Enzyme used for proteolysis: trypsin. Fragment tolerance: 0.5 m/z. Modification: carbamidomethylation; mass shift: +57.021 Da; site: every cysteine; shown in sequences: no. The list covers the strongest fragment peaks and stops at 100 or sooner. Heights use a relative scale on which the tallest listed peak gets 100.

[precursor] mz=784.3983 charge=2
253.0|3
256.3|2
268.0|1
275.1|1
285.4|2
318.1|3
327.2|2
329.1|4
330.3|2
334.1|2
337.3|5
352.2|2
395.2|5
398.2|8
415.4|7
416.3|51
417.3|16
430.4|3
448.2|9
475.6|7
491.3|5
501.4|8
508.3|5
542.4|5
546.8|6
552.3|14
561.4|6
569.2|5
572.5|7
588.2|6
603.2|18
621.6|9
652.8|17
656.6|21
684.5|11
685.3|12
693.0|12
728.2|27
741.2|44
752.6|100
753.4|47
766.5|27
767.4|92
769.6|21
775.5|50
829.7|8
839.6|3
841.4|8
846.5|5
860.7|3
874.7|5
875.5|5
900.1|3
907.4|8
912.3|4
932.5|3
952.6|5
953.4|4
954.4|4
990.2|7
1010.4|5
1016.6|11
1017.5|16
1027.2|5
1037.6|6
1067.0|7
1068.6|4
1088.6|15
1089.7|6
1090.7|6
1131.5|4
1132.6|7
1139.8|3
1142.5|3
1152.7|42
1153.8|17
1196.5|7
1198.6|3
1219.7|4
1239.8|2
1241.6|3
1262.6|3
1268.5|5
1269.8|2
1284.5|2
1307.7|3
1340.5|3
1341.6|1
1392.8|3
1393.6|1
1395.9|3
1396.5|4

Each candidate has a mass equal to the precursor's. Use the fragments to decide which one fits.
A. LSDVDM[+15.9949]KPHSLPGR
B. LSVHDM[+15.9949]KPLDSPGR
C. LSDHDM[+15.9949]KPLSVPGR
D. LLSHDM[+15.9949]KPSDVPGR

Answer: B
Matched b and y ion counts: 7 for A, 14 for B, 5 for C and 7 for D.

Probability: 99%
What each peak is:
mz,ion
329.1,y3
416.3,y4
1016.6,y9
1131.5,y10
684.5,y12(2+)
728.2,y13(2+)
552.3,b5
1037.6,b9
1152.7,b10
1239.8,b11
398.2,y4-18
775.5,prec-18(2+)
417.3,y4+i
1153.8,b10+i